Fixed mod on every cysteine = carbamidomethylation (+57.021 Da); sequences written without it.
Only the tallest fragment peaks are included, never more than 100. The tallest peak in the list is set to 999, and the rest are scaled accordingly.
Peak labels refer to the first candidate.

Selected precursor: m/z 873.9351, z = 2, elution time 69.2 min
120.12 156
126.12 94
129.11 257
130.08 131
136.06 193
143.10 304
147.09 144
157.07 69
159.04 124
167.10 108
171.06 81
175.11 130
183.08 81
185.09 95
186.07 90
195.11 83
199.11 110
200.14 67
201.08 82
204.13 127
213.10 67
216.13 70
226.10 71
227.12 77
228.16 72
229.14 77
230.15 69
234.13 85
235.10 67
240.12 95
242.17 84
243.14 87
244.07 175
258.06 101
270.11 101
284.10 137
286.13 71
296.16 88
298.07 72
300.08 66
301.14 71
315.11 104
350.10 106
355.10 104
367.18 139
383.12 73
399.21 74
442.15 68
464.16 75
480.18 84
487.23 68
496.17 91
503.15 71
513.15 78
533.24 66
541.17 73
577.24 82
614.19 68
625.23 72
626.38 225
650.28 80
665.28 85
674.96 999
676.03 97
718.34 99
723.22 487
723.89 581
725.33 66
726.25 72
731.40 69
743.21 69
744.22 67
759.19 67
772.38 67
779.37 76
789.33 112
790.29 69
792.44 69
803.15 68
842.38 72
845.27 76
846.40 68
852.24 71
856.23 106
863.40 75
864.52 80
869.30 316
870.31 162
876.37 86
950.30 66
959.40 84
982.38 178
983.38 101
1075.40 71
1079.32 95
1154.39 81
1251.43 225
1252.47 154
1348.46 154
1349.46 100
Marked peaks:
* 147.09 = y1 +K
* 204.13 = y2 +G
* 367.18 = y3 +Y
* 625.23 = y5 +EE
* 772.38 = y6 +F
* 869.30 = y7 +P
* 982.38 = y8 +I
* 1154.39 = y10 +GD
* 626.38 = y11 2+ +P
* 1348.46 = y12 +P
* 674.96 = y12 2+
* 723.22 = y13 2+ +P
* 399.21 = b4
* 650.28 = b7 +PPG
* 129.11 = y1-H2O
* 350.10 = y3-NH3
* 852.24 = y7-NH3
* 1079.32 = y9-H2O
* 171.06 = b2-H2O
* 284.10 = b3-H2O
* 496.17 = y4 or b5
* 1251.43 = y11 or b12
* 120.12 = imm(F)
* 136.06 = imm(Y)
* 870.31 = y7 isotope
* 983.38 = y8 isotope
* 1349.46 = y12 isotope
Sequence: TSLPPPGDIPFEEYGK
P(correct): 99%
PTMs: none
Chemical formula: C81H119N17O26
Mass error: +2.5 ppm
Share of listed intensity explained: 42%
Bonds covered: 12 of 15
Taxon: Exaiptasia diaphana
Measured neutral mass: 1745.856 Da
Residues the ladder does not order: T1-L3

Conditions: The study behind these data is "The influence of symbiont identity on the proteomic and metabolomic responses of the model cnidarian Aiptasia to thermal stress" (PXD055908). Biological source: Exaiptasia diaphana. Sample details: material: host tissue fraction (symbionts removed). The protease here was trypsin. Measured on Orbitrap Fusion Lumos (HCD). Fragment tolerance: 0.5 m/z.